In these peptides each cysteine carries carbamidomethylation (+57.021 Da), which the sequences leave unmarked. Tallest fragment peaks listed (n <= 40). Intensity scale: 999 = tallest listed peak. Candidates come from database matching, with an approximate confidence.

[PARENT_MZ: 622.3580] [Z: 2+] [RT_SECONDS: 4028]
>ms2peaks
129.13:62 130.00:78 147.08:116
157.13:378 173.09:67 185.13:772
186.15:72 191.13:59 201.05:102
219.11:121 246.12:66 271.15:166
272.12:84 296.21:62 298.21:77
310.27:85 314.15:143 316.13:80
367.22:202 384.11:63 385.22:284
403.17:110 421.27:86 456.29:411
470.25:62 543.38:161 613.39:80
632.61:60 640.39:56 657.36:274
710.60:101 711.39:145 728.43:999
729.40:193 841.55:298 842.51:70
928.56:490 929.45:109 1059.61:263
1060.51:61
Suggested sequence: IAMSIANSPLVK, probability 99%
Mods: none | Elemental formula: C55H98N14O16S | Precursor mass error: +0.7 ppm | Matched intensity: 80% | Bond coverage: 9 of 11 | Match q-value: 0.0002 | Neutral mass: 1242.701 Da | Order taken from the database: I1-A2, P9-L10
Assignments:
- y_1, 147.08
- y_2, 246.12
- y_4, 456.29
- y_5, 543.38
- y_6, 657.36
- y_7, 728.43
- y_8, 841.55
- y_8(2+), 421.27
- y_9, 928.56
- y_10, 1059.61
- b_2, 185.13
- b_3, 316.13
- b_4, 403.17
- y_1-H2O, 129.13
- y_1-NH3, 130.00
- y_6-NH3, 640.39
- y_7-NH3, 711.39
- b_3-H2O, 298.21
- b_4-H2O, 385.22
- a_2, 157.13
- parent-H2O(2+), 613.39
- y_7 iso1, 729.40
- y_8 iso1, 842.51
- y_9 iso1, 929.45
- y_10 iso1, 1060.51

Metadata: Species in the dataset: Rhizobium sp. Leaf68 and Sphingomonas sp. Leaf257. Enzymatic digestion was performed using trypsin. Instrument: Orbitrap Fusion (fragmentation by HCD). Fragment tolerance: 0.5 m/z.